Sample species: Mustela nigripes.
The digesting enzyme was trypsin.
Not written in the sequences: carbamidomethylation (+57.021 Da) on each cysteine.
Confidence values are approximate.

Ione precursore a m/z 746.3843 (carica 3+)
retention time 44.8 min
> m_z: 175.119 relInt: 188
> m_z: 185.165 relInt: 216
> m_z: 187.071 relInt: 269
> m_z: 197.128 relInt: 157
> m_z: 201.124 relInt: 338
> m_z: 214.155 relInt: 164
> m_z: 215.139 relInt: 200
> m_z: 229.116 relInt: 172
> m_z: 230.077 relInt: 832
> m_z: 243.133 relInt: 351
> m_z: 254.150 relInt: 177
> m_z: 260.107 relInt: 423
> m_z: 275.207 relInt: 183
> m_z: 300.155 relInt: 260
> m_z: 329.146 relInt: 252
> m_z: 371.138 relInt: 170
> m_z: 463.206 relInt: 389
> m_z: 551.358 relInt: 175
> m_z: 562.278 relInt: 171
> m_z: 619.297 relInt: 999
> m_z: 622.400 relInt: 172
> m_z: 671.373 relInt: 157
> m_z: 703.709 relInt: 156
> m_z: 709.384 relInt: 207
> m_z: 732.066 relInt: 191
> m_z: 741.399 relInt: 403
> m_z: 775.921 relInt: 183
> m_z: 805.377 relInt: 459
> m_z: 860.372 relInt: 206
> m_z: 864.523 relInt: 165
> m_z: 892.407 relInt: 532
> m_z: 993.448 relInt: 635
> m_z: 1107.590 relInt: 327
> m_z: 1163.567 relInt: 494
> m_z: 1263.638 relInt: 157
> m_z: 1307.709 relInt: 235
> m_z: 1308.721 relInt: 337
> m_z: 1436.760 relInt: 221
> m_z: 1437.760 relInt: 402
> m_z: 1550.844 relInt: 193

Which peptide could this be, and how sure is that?
ADLEMQIESLNEELAYLKK (very strong, 99%)

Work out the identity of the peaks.
187.071 b2
275.207 y2
300.155 b3
551.358 y4
622.400 y5
864.523 y7
1107.590 y9
1307.709 y11
1308.721 y11 13C
1436.760 y12
Probable second peptide in the scan: DNVANTYVVVGITSWGVGCAR, charge 3, m/z 746.70; its peaks: y1 175.119, b2 230.077, b3 329.146, y4 463.206, y5 562.278, y6 619.297, y7 805.377, y8 892.407, y11 1163.567